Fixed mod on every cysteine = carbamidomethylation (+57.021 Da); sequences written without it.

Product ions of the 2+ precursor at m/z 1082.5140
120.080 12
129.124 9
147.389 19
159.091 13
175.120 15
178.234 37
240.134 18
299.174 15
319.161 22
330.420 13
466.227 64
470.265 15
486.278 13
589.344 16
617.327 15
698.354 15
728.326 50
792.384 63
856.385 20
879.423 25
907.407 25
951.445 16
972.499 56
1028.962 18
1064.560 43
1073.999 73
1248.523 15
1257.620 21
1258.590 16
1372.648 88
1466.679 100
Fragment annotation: y1 +R (175.120) | y6 (792.384) | y7 +D (907.407) | y12 (1466.679) | b3 +NAI (299.174) | b6 +NER (698.354) | b11 (1257.620) | b12 +D (1372.648) | b16-17(2+) (951.445) | parent-17(2+) (1073.999) | imm. F (120.080) | imm. W (159.091)
Best candidate: NAINERPLSFDDCVTWAR
Match probability: 0.90
Competing matches: none in contention
Mods: only the fixed ones
Chemical formula: C93H142N28O30S
Calculated monoisotopic mass: 2163.0167 Da
Precursor mass error: -1.5 ppm
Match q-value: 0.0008
Source protein: E1 ubiquitin-activating enzyme (LOC113501820, A0A7E5WEQ8)
Position in protein: 682-699
Organism: Trichoplusia ni
Order not shown by the fragments: N1-I3, N4-R6, P7-D11, C13-A17

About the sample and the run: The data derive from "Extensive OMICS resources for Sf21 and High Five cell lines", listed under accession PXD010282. Species listed for the study: Spodoptera frugiperda and Trichoplusia ni. The peptides come from proteins digested with trypsin. Note that fragments of known charge are reported as if singly charged.